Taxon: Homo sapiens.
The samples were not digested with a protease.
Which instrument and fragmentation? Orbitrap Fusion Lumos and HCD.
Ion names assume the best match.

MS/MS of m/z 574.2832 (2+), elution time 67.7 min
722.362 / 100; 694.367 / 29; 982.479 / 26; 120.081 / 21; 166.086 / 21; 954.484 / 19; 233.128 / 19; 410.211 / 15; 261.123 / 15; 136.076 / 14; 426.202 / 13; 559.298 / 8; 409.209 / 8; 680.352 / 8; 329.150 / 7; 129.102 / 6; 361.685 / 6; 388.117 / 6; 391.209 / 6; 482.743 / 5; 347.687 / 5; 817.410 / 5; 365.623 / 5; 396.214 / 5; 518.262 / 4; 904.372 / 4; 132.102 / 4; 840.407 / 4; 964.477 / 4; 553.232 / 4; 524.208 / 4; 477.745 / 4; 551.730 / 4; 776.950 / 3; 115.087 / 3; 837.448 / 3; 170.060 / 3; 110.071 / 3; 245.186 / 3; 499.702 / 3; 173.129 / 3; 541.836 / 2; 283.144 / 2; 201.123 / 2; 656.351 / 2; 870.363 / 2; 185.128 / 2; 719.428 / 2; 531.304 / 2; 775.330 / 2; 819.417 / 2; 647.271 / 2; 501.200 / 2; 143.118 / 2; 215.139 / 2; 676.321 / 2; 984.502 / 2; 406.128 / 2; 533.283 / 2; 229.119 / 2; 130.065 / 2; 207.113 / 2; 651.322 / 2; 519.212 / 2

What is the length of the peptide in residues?
Its length is 9 residues.

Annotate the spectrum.
120.081: imm(F), 136.076: imm(Y), 166.086: y1+, 207.113: a2+, 233.128: YP-CO internal, 261.123: YP internal, 329.150: y2+, 361.685: b6++, 391.209: b3+, 410.211: b7++, 426.202: y3+, 531.304: a5+, 559.298: b5+, 694.367: a6+, 722.362: b6+, 819.417: b7+, 954.484: a8+, 964.477: b8-H2O+, 982.479: b8+

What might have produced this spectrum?
FSRPAYPYF, 99%

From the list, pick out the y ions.
y1, y2 and y3.